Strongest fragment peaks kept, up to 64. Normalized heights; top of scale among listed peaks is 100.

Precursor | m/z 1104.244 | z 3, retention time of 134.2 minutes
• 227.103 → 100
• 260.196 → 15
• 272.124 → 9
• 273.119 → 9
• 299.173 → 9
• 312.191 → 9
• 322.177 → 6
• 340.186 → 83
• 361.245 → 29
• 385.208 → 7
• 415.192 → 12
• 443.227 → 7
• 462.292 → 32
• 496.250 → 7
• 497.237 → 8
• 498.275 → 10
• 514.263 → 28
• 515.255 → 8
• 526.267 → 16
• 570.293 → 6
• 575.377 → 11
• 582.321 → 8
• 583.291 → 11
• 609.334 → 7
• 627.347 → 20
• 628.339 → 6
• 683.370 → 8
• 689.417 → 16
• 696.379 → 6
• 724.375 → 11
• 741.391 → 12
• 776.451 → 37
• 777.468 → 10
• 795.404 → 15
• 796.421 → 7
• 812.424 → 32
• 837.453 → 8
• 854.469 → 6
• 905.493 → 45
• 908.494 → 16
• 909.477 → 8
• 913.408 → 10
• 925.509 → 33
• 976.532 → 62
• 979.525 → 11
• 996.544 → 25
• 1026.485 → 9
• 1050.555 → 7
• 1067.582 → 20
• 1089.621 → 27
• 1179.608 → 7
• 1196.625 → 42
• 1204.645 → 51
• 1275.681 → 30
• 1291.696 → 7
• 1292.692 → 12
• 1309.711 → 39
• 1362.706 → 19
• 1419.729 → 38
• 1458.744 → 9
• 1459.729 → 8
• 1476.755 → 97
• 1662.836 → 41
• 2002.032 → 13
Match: AASGQVINALAAELPELWGGSADLAESNLTTIK
ID confidence: 99%
Other candidates: none
Modifications: none | Molecular formula: C145H236N38O50 | Theoretical neutral mass: 3309.7093 Da | Intensity explained: 90% | Bond coverage: 25 of 32 | Order not fixed by the main ion series: A1-Q5, P15-L17, I32-K33
Peak identities: 260.196 y2, 361.245 y3, 462.292 y4, 575.377 y5, 689.417 y6, 776.451 y7, 905.493 y8, 976.532 y9, 1089.621 y10, 1204.645 y11, 1275.681 y12, 1362.706 y13, 1419.729 y14, 1476.755 y15, 1662.836 y16, 2002.032 y19, 415.192 b5, 514.263 b6, 627.347 b7, 741.391 b8, 812.424 b9, 925.509 b10, 996.544 b11, 1067.582 b12, 1196.625 b13, 1309.711 b14, 1458.744 y15-H2O, 1459.729 y15-NH3, 496.250 b6-H2O, 497.237 b6-NH3, 609.334 b7-H2O, 795.404 b9-NH3, 908.494 b10-NH3, 979.525 b11-NH3, 1050.555 b12-NH3, 1179.608 b13-NH3, 1291.696 b14-H2O, 1292.692 b14-NH3, 227.103 internal PE, 272.124 internal AAE, 273.119 internal SGQ, 299.173 internal INA, 322.177 internal ELP-H2O, 340.186 internal ELP, 385.208 internal LAAE, 526.267 internal PELW, 583.291 internal PELWG

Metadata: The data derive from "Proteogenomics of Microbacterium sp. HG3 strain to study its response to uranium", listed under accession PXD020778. Organism of origin: Microbacterium sp. For digestion, trypsin was used. MS/MS acquired on Q Exactive HF.